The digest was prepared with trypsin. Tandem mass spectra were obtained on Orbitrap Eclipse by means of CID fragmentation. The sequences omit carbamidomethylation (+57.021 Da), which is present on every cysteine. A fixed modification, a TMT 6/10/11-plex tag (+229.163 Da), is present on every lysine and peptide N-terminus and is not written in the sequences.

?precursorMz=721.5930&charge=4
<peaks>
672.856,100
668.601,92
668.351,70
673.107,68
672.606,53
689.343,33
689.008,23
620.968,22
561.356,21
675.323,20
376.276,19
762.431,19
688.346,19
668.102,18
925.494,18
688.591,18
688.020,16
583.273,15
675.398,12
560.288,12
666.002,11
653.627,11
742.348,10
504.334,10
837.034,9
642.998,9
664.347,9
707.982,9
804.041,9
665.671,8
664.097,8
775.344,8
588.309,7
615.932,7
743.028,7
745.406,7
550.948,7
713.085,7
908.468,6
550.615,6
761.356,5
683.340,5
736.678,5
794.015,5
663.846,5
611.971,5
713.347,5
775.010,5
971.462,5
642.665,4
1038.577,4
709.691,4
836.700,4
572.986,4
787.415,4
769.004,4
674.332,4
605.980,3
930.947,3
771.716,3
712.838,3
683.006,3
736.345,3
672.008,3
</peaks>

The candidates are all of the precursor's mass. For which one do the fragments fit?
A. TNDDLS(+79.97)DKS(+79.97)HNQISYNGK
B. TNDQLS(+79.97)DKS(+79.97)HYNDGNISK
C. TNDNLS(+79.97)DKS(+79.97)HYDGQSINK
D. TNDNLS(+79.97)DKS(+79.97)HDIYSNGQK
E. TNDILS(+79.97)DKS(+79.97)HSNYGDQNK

Option D. b and y ions matched: 6 for A, 4 for B, 5 for C, 16 for D and 3 for E.

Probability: 0.99
Peak identities:
376.276  y1
504.334  y2
560.288  b3
561.356  y3
615.932  b11 3+
653.627  b12 3+
674.332  b4
675.398  y4
707.982  b13 3+
745.406  y5-NH3
762.431  y5
775.010  b15 3+
775.344  b15 3+ isotope
787.415  b5
794.015  b16 3+
836.700  b17 3+
837.034  b17 3+ isotope
908.468  y6-NH3
925.494  y6
930.947  b12-H3PO4 2+
971.462  b7-H3PO4
1038.577  y7